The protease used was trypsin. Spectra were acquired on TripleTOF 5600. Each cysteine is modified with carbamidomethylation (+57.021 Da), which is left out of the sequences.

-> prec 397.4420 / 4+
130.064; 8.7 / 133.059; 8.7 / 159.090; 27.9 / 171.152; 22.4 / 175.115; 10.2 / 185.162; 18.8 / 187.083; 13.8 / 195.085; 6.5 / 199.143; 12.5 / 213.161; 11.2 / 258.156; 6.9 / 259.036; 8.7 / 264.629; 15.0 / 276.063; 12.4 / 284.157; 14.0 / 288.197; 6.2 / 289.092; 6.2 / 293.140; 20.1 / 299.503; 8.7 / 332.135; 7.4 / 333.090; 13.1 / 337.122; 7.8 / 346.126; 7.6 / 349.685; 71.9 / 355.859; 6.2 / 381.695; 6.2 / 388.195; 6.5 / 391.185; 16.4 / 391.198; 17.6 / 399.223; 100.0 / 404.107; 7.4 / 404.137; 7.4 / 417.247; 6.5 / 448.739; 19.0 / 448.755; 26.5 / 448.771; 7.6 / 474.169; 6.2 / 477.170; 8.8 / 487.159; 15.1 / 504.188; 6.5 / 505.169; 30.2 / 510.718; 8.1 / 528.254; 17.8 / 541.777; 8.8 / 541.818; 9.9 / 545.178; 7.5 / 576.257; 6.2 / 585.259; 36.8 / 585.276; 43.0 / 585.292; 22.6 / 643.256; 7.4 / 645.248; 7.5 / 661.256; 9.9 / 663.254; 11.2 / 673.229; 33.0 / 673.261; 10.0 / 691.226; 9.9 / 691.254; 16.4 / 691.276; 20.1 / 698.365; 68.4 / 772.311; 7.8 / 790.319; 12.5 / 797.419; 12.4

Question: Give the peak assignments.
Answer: y3 +SER 391.20, y4 +H 528.25, y4 2+ 264.63, y5 +G 585.28, y5 2+ 293.14, y6 +L 698.37, y6 2+ 349.69, y7 +V 797.42, y7 2+ 399.22, y8 2+ +V 448.76, y8 3+ 299.50, b2 +DC 276.06, b3 +G 333.09, b5 +AT 505.17, b6 +W 691.25, b7 +V 790.32, b5-H2O 487.16, b6-H2O 673.23, b7-H2O 772.31, a6 663.25, int(VV-CO) 171.15, int(VV) 199.14, int(VL) 213.16, Imm-W 159.09

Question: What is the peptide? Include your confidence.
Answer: DCGATWVVLGHSER, probability 99%